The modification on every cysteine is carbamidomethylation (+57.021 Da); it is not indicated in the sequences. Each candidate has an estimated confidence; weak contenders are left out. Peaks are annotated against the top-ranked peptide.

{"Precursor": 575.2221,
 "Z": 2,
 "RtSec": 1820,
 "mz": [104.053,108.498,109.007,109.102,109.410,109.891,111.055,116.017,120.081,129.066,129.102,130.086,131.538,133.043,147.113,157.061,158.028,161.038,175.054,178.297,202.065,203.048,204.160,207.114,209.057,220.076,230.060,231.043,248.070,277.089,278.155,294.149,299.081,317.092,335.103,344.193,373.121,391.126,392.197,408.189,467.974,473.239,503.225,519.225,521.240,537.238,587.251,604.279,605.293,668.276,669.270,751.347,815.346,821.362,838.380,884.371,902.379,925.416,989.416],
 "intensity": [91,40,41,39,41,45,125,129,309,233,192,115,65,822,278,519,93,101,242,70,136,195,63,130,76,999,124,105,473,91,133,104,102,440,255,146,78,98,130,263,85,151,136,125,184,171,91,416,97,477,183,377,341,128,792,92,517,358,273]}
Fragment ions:
147.113,y1
278.155,y2
392.197,y3
521.240,y4
668.276,y5
815.346,y6
902.379,y7
989.416,y8
248.070,b2
335.103,b3
129.102,y1-H2O
130.086,y1-NH3
503.225,y4-H2O
604.279,y5-CH4SO
751.347,y6-CH4SO
838.380,y7-CH4SO
884.371,y7-H2O
925.416,y8-CH4SO
230.060,b2-H2O
317.092,b3-H2O
133.043,a1
220.076,a2
104.053,Imm-M
120.081,Imm-F
Best candidate: CSSFM[+15.9949]ENMK [50%]; else CSSFMENM[+15.9949]K [50%]
From protein: Serotransferrin (LOC113916747, A0A6J2CBT6)
Species: Zalophus californianus
Observed mass: 1148.430 Da

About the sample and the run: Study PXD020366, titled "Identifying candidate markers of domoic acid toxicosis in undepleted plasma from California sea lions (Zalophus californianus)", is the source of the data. Taxon: Zalophus californianus. Sample conditions: material: plasma, undepleted. The digesting enzyme was trypsin. Instrument: Orbitrap Fusion Lumos.